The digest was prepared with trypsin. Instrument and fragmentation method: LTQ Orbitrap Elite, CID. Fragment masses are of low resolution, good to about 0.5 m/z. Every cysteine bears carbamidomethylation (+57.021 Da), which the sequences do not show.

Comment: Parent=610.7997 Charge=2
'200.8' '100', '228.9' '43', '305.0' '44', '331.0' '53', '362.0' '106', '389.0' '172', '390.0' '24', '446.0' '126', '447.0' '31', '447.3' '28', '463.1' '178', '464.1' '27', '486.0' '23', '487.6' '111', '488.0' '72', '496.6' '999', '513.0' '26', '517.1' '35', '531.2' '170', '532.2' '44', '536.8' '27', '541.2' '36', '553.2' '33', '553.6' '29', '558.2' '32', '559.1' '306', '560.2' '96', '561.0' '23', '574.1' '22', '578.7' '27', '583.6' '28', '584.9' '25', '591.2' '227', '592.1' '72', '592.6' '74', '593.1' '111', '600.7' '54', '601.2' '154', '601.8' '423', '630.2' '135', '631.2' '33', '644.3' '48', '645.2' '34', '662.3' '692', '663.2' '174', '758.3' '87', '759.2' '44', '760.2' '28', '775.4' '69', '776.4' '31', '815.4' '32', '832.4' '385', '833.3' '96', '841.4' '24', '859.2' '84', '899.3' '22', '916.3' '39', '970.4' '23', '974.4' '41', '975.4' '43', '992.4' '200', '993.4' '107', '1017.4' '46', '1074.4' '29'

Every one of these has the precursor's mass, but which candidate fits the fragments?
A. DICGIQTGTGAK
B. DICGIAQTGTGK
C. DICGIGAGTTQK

DICGIAQTGTGK, listed as B.

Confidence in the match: 0.99
What each peak is: {"200.8": "a2", "228.9": "b2", "305.0": "y3", "362.0": "y4", "389.0": "b3", "390.0": "b3 iso1", "446.0": "b4", "447.0": "b4 iso1", "463.1": "y5", "464.1": "y5 iso1", "487.6": "y10-H2O^2", "496.6": "y10^2", "531.2": "a5", "541.2": "b5-H2O", "553.2": "y11^2", "559.1": "b5", "560.2": "b5 iso1", "574.1": "y6-NH3", "591.2": "y6", "592.1": "y6 iso1", "601.8": "precursor-H2O^2", "630.2": "b6", "631.2": "b6 iso1", "644.3": "y7-H2O", "662.3": "y7", "663.2": "y7 iso1", "758.3": "b7", "759.2": "b7 iso1", "775.4": "y8", "776.4": "y8 iso1", "832.4": "y9", "833.3": "y9 iso1", "859.2": "b8", "899.3": "b9-NH3", "916.3": "b9", "974.4": "y10-H2O", "975.4": "y10-NH3", "992.4": "y10", "993.4": "y10 iso1", "1017.4": "b10", "1074.4": "b11"}